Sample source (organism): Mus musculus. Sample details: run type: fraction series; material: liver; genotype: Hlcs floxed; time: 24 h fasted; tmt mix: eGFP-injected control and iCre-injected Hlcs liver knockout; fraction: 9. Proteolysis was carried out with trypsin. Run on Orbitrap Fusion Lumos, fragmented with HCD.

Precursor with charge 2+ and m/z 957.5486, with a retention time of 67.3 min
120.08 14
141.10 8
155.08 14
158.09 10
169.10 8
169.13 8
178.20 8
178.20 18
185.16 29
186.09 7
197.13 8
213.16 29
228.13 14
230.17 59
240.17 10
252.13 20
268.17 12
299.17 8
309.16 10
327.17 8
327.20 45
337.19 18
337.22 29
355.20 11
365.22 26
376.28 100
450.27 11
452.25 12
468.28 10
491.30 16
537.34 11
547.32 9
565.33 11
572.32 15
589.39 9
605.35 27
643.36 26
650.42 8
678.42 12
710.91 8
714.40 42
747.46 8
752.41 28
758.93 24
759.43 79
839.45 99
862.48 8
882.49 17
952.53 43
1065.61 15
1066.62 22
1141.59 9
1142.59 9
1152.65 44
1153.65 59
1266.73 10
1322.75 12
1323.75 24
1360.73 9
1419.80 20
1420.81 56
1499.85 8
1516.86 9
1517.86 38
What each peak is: [(376.28, "y(1)"), (839.45, "y(5)"), (1153.65, "y(8) 13C"), (230.17, "cleaved tag"), (327.20, "b(3)"), (1152.65, "y(8)"), (952.53, "y(6)"), (213.16, "b(2)"), (185.16, "a(2)"), (752.41, "y(4)"), (605.35, "y(3)"), (365.22, "internal-PPGI"), (758.93, "y(12)(2+)"), (1419.80, "y(11)"), (252.13, "internal-PPG"), (491.30, "y(2)"), (1065.61, "y(7)"), (120.08, "immonium F"), (452.25, "internal-PPGIS"), (268.17, "internal-PGI"), (1322.75, "y(10)"), (565.33, "internal-PPGISL"), (355.20, "internal-PGIS"), (468.28, "internal-PGISL"), (1516.86, "y(12)"), (299.17, "internal-LNA")]
Assignment: VLNAPPGISLISFNDK[TMT6plex]
Match confidence: 0.99
Formula: C85[13C]4H145N20[15N]O25
Precursor error: +0.1 ppm
Intensity explained: 56%
Cleavages seen: 13 of 15
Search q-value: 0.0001
Taxon: Mus musculus
Observed mass: 1913.083 Da
Order not fixed by the main ion series: V1-L2, G7-I8